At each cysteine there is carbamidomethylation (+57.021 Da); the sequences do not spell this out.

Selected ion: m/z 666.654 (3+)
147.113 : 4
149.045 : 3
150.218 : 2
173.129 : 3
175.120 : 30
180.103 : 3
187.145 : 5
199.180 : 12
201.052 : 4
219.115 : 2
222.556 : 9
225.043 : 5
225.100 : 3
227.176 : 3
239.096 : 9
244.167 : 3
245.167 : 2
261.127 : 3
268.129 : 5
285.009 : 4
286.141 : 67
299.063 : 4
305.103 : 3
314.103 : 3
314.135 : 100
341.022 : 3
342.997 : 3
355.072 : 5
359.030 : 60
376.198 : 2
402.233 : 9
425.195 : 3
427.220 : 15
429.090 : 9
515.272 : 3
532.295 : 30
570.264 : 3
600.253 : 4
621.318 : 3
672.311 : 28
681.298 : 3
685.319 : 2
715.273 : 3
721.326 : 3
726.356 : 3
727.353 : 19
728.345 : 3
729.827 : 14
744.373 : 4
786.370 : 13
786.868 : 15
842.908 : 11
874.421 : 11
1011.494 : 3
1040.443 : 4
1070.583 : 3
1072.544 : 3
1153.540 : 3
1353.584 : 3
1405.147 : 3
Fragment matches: {"y1": 175.120, "y4": 532.295, "y6": 744.373, "y12++": 672.311, "y13++": 729.827, "y14++": 786.370, "y15++": 842.908, "b2": 201.052, "b3": 314.135, "b4": 427.220, "y4-NH3": 515.272, "y6-H2O": 726.356, "y6-NH3": 727.353, "y7-NH3": 874.421, "a3": 286.141, "int. II-CO": 199.180, "int. SH": 225.100, "int. II": 227.176, "int. PDSNR": 570.264, "y14++ M+1": 786.868}
Best hit: (fo)-GDIIIDGGNSHFPDSNRR (prob. 40%)
Neutral mass: 1996.940 Da

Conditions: The sample material stems from Sordaria macrospora. The study compares the proteomes of wild-type Sordaria macrospora sexual spores (ascospores) and vegetative mycelium to understand spore stress resistance. Three biological replicates per stage were analysed by label-free quantitative LC-MS after gel fractionation of each sample. Sample conditions: genotype: wild type; medium: SWG medium. The proteins had been digested by trypsin. Fragmentation: HCD; instrument: Q Exactive HF.